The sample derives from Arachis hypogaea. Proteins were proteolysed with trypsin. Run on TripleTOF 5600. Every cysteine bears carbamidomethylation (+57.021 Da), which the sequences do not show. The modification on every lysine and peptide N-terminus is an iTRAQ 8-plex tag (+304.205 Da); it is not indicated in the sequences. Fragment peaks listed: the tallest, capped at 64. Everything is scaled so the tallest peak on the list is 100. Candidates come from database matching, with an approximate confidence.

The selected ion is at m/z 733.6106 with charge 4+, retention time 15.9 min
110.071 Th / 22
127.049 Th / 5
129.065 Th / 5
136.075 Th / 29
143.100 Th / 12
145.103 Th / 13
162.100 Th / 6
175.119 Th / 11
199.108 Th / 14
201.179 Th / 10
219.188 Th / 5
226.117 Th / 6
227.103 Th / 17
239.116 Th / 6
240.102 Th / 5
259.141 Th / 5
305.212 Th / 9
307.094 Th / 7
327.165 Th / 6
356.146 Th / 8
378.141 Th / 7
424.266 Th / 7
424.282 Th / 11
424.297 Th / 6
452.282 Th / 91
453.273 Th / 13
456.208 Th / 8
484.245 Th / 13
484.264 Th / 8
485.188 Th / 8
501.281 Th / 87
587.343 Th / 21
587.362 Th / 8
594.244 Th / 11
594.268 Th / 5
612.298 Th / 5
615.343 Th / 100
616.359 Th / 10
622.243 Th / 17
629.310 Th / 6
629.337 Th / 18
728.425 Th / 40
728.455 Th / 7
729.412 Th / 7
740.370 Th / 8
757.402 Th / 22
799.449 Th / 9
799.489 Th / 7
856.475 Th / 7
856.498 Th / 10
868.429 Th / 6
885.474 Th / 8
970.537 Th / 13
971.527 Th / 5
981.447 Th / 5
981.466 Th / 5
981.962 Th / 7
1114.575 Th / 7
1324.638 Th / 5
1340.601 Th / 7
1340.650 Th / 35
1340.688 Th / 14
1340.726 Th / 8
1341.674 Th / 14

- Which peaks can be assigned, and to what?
  110.071 [imm(H)], 129.065 [int AG], 136.075 [imm(Y)], 175.119 [y1], 199.108 [int PE-CO], 226.117 [int QP], 227.103 [int PE], 259.141 [y2-NH3], 305.212 [intact tag], 327.165 [int PQT], 356.146 [int PEE], 424.282 [a1], 452.282 [b1], 456.208 [int PETQ], 484.245 [y4-NH3], 485.188 [int PEEE], 501.281 [y4], 587.343 [a2], 615.343 [b2], 629.337 [y5], 728.425 [b3], 740.370 [y6-NH3], 757.402 [y6], 856.498 [b5], 868.429 [y7-NH3], 970.537 [b6], 981.447 [y16^2+], 1114.575 [y9], 1340.650 [y11]

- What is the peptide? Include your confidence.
  FYLAGNPEEEHPETQQQQPQTR
Posterior probability: 0.99
Next best: -

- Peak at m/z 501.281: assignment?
  For m/z 501.281, the assignment is y4: the last 4 residues (PQTR), charge 1+.

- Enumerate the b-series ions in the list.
  b1, b2, b3, b5 and b6.

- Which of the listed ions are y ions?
  y1, y4, y5, y6, y9, y11 and y16.